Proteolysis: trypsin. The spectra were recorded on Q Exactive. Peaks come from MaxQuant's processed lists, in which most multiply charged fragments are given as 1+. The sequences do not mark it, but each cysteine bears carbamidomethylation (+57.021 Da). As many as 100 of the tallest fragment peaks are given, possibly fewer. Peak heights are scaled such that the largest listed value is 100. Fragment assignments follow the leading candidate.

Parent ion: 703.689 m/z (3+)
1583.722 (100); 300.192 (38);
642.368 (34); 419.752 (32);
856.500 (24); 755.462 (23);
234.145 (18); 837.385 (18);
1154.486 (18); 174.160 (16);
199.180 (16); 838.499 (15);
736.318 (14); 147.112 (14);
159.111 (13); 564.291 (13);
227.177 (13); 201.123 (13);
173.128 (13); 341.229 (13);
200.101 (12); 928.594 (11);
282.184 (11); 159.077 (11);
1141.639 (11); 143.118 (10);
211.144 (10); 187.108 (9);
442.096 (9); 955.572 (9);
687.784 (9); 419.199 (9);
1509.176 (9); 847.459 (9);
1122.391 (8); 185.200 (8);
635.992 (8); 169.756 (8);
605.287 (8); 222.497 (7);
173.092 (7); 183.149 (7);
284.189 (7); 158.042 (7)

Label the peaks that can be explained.
147.112 (y(1) +K), 234.145 (y(2) +S), 564.291 (y(5) +AQM), 736.318 (y(7) +GD), 837.385 (y(8) +T), 419.199 (y(8)++), 1154.486 (y(11) +GEM), 341.229 (b(3) +RLA), 642.368 (b(6) +PFG), 755.462 (b(7) +I), 856.500 (b(8) +T), 955.572 (b(9) +V), 1141.639 (b(11) +GE), 838.499 (b(8)-H2O), 419.752 (b(8)-H2O++), 282.184 (internal LAP)

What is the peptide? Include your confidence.
* RLAPFGITVGEMTGDAQMSK 99%

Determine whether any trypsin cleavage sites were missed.
After R1; 1 in total.

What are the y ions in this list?
y1, y2, y5, y7, y8 and y11.

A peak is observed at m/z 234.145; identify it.
The peak at m/z 234.145 is the ion y(2), which here means the last 2 residues (SK), charge 1+.